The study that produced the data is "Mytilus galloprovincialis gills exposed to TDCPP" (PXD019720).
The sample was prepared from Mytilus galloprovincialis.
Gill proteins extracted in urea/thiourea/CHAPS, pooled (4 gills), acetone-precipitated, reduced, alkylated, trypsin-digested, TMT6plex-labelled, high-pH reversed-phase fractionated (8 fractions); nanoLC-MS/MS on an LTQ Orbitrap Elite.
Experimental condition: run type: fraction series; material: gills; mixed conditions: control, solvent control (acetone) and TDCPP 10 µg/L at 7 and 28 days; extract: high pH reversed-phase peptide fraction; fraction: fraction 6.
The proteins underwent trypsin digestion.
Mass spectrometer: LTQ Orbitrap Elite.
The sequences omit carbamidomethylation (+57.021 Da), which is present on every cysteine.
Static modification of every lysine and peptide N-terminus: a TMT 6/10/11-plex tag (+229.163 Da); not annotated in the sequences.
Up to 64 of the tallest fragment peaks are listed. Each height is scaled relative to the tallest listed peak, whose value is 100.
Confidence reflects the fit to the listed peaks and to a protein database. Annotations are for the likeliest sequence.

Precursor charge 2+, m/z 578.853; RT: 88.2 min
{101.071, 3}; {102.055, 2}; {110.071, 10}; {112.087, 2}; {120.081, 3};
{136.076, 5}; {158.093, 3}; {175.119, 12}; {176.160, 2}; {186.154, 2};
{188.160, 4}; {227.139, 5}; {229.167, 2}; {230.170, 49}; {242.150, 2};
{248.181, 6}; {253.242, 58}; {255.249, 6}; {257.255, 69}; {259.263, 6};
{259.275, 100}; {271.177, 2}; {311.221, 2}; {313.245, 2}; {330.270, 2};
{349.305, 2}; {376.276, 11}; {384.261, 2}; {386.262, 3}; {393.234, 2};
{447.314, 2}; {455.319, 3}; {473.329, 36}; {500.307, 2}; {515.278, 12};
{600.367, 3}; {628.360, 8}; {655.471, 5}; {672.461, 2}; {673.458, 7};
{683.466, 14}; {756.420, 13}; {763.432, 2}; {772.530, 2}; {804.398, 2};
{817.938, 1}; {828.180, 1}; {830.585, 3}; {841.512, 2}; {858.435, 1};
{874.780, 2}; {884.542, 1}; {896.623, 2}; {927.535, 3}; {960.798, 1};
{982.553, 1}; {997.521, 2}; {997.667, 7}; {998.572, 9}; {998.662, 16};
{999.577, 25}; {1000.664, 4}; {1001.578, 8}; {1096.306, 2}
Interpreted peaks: 175.119 is y1, 515.278 is b3, 628.360 is b4, 756.420 is b5, 158.093 is y1-NH3, 271.177 is y2-NH3, 384.261 is y3-NH3, 600.367 is a4, 101.071 is Q immonium, 112.087 is R-NH3 immonium, 230.170 is tag ion
Shortlist:
#1 GNNIQLLR - 0.90
Modifications: only the fixed ones
Molecular formula: C47[13C]4H90N15[15N]O14
Matched intensity: 19%
Order not fixed by the main ion series: G1-N3